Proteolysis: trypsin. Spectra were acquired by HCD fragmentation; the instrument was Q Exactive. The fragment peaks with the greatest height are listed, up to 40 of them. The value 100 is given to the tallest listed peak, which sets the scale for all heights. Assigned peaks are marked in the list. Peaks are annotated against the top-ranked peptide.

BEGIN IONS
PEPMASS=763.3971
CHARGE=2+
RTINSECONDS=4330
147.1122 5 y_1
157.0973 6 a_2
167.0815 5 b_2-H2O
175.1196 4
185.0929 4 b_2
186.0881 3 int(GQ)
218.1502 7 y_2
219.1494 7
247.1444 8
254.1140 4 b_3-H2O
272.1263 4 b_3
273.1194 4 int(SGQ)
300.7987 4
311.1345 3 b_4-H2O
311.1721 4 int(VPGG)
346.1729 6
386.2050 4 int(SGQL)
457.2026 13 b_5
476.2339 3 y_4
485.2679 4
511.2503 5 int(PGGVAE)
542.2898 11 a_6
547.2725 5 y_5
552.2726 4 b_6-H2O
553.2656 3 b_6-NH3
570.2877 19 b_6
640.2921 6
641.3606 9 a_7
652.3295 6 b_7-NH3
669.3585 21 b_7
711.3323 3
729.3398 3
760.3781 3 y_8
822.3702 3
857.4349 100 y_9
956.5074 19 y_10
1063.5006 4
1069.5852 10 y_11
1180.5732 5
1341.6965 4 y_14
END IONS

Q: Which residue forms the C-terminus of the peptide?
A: Lysine, written K.

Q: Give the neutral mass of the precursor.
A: In daltons, 1524.780, from (m/z − 1.00728) × 2.

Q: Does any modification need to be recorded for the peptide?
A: No, none to report.

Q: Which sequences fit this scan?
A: PSSGQLVPGGVAEEAK (high, 99%)

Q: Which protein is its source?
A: 2-iminobutanoate/2-iminopropanoate deaminase (Rida, P52759), residues 41 to 56; it is shared, with other genes numbering 1.

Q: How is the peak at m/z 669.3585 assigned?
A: That peak, m/z 669.3585, is b_7: the first 7 residues (PSSGQLV), charge 1+.

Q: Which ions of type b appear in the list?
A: b2, b3, b5, b6 and b7.

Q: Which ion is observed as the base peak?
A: The peak at m/z 857.4349 comes from y_9, that is, the last 9 residues (PGGVAEEAK), charge 1+.